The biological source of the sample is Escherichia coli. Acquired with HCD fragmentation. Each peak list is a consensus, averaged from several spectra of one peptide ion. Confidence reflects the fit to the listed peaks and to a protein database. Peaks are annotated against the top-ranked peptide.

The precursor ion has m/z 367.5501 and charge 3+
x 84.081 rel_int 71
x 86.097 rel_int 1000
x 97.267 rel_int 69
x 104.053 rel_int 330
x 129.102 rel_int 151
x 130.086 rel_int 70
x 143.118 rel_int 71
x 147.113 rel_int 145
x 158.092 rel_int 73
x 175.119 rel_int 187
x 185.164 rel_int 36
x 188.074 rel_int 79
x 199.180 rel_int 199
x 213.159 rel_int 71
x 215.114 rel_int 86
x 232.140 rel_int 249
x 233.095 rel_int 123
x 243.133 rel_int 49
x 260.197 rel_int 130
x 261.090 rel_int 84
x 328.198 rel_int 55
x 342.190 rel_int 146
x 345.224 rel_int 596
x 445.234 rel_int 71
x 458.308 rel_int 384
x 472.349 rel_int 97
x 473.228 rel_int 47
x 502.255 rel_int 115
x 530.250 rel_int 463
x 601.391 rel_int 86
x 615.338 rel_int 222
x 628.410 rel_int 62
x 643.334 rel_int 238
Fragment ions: 86.097 immonium L/I; 104.053 immonium M; 158.092 y_1-NH3+; 175.119 y_1+; 215.114 y_2-NH3+; 232.140 y_2+; 328.198 y_3-NH3+; 342.190 b_4+; 345.224 y_3+; 445.234 a_5+; 458.308 y_4+; 473.228 b_5+; 502.255 a_6+; 530.250 b_6+; 615.338 a_7+; 628.410 y_6+; 643.334 b_7+
Candidate sequences:
  RAGGMGLILGR (confidence 99%)
Mods: none
Formula: C46H85N17O12S
Matched intensity: 74%
Bond coverage: 7 of 10
Taxon: Escherichia coli
Order taken from the database: R1-G4